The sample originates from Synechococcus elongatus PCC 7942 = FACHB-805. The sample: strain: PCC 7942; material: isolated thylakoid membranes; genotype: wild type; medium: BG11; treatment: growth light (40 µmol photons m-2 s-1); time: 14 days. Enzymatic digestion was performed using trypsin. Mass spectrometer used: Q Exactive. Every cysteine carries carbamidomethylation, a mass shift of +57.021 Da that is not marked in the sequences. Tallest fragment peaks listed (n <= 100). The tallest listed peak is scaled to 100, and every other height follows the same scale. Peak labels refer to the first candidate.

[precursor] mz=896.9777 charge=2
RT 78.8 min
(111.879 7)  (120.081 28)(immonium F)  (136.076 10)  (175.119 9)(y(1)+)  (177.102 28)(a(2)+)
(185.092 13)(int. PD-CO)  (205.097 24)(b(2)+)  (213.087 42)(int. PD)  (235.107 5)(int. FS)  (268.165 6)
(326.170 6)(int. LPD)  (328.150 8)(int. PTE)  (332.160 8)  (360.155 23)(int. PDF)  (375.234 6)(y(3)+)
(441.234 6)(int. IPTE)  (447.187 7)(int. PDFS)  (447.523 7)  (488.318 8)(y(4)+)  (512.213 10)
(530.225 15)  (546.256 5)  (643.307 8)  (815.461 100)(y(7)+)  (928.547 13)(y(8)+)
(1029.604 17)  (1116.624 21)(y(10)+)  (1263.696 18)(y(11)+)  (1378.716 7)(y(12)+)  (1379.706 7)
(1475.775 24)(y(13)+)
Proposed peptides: {"GFLPDFSTIPTEILSR": 0.99}
Intensity explained: 80%; Bonds covered: 10 of 15; Measured neutral mass: 1791.941 Da